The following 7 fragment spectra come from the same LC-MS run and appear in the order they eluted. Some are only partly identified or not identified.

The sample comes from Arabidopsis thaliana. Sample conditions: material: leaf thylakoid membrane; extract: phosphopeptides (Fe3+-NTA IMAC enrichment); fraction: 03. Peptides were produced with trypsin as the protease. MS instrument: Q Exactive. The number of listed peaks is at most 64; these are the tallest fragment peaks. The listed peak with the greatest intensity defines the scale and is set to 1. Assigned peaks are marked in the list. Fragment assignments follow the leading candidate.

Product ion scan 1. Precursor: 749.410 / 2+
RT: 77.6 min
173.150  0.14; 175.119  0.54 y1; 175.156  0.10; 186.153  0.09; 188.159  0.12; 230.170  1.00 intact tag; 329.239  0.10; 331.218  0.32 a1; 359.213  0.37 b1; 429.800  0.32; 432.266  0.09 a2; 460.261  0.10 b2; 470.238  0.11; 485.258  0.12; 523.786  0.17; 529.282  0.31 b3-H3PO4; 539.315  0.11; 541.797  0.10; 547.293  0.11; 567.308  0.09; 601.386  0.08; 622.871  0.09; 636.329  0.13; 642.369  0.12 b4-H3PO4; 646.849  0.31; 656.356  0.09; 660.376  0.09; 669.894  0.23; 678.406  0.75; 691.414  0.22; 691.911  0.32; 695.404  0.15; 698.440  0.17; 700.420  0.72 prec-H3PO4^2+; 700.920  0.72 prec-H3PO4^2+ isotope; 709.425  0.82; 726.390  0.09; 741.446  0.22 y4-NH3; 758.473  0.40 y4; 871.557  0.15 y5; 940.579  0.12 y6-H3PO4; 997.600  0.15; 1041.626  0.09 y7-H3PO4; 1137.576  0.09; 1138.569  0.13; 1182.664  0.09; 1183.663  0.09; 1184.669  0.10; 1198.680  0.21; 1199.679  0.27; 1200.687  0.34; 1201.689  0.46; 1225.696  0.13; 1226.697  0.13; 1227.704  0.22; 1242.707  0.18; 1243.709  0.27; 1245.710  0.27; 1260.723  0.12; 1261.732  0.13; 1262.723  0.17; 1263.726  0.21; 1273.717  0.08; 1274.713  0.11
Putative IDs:
#1 (tmt)-ETS(ph)LPK(tmt)ER	99%

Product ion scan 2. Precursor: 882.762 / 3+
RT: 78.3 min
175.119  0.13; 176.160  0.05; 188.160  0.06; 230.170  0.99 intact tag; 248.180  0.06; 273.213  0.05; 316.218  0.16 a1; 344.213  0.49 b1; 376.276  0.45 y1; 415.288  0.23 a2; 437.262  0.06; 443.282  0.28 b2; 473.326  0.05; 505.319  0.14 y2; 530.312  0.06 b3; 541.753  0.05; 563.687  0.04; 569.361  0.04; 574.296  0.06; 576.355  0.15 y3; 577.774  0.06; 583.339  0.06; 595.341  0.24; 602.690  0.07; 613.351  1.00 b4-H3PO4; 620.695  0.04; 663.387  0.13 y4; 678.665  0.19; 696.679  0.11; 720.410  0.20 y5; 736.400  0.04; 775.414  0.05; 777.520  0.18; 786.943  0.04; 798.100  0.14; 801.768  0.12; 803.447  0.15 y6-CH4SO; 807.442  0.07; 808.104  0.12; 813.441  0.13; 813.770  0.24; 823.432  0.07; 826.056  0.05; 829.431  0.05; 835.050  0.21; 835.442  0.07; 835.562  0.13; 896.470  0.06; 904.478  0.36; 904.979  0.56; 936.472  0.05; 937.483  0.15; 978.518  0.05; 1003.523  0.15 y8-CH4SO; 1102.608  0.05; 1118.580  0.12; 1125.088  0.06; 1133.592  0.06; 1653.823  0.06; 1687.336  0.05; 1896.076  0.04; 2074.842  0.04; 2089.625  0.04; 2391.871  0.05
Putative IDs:
#1 (tmt)-NVST(ph)PPRNM(ox)ASVAEM(ox)GSAEK(tmt)	90%
#2 (tmt)-NVSTPPRNM(ox)AS(ph)VAEM(ox)GSAEK(tmt)	5%

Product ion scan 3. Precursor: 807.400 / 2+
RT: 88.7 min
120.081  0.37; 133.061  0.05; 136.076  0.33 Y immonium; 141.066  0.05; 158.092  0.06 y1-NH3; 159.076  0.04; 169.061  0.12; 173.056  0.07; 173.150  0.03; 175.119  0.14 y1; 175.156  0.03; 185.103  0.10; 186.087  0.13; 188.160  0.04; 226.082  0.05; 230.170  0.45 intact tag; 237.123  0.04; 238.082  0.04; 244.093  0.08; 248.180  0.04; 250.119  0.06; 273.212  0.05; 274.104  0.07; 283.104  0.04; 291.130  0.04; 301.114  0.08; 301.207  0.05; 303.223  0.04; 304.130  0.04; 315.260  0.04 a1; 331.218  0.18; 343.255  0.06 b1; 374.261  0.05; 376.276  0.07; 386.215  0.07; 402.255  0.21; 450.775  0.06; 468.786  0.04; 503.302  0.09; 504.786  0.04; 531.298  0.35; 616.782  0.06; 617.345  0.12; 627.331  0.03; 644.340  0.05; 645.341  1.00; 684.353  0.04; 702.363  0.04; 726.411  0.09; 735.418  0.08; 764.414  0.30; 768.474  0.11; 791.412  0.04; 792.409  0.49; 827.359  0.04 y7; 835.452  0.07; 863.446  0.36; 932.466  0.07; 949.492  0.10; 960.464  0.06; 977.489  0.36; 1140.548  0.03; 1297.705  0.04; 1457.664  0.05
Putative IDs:
#1 (tmt)-LVETDEYSESGR	90%

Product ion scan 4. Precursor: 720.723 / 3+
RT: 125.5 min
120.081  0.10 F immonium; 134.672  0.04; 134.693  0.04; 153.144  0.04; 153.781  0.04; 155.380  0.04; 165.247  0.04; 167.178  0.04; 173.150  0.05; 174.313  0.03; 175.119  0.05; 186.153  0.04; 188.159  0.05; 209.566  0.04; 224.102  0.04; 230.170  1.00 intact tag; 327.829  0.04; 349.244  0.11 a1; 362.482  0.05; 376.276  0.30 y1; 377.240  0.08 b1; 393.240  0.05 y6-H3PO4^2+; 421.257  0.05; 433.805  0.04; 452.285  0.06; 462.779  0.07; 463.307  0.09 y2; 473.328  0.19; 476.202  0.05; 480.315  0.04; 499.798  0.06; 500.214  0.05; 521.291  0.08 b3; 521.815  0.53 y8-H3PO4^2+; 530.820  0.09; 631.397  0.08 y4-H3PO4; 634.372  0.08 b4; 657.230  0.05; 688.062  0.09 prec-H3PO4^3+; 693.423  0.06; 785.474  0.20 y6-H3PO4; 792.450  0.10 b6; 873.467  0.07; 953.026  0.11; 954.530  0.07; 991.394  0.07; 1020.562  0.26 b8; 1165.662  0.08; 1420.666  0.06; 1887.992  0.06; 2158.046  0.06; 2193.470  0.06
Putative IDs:
#1 (tmt)-FGSLSALDTRPGS(ph)VSK(tmt)	90%
#2 (tmt)-FGSLSALDTRPGSVS(ph)K(tmt)	5%

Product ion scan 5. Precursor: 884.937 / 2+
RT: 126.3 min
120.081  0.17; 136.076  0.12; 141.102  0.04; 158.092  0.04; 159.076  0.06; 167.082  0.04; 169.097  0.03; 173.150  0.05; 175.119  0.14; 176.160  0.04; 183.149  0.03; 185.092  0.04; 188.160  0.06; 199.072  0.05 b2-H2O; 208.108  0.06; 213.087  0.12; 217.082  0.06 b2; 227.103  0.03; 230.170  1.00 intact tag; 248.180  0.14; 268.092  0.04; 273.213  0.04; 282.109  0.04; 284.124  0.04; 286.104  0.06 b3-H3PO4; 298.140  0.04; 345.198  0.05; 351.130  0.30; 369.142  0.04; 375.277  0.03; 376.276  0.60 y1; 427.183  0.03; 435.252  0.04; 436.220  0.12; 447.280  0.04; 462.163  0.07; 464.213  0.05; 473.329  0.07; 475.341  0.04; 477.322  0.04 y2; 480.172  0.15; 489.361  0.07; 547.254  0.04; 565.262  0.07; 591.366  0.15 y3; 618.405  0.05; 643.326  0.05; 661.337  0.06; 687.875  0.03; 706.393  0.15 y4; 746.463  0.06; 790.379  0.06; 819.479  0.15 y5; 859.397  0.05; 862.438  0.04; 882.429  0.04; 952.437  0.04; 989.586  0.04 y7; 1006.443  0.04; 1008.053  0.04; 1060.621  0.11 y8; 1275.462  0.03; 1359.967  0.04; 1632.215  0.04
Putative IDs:
#1 (ac)-SSS(ph)PDIAGILDNTK(tmt)	95%

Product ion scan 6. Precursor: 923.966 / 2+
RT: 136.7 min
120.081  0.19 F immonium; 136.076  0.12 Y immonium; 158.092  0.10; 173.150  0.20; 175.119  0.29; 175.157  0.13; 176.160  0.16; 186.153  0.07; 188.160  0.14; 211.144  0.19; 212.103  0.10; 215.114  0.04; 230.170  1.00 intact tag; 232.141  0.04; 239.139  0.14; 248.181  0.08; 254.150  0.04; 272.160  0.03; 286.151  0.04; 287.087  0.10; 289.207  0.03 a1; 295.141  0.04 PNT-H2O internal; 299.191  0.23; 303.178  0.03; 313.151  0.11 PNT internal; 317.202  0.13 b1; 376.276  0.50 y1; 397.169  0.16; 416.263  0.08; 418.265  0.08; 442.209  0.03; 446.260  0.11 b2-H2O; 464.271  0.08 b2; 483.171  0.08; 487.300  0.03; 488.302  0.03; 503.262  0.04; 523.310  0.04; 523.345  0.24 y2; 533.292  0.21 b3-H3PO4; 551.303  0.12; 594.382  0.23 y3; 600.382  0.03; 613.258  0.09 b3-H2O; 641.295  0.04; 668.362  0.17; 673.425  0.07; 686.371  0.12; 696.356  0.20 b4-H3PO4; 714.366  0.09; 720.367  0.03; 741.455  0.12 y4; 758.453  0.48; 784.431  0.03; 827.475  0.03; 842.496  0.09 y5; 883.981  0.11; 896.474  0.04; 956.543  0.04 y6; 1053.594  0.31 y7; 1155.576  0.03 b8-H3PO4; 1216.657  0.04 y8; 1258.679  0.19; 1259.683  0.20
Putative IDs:
#1 (tmt)-SFS(ph)YPNTFAFK(tmt)	70%
#2 (tmt)-S(ph)FSYPNTFAFK(tmt)	30%

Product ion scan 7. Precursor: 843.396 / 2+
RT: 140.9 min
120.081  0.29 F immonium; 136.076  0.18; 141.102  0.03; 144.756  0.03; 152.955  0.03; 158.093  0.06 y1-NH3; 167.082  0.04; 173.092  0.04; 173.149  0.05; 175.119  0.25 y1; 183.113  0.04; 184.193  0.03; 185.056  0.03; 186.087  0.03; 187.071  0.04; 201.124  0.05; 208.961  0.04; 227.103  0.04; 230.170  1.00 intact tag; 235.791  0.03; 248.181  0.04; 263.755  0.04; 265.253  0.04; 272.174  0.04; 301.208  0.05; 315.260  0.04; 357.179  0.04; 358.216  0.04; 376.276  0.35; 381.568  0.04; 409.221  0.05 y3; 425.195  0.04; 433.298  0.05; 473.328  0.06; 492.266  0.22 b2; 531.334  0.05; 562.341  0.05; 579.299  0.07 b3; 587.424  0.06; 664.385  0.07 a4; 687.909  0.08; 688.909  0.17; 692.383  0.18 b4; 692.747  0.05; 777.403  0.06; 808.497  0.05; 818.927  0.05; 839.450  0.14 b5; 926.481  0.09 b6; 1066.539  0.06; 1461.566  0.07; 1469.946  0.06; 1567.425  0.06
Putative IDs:
#1 (tmt)-FDSLFSPSS(ph)FSR	50%
#2 (tmt)-FDSLFSPS(ph)SFSR	40%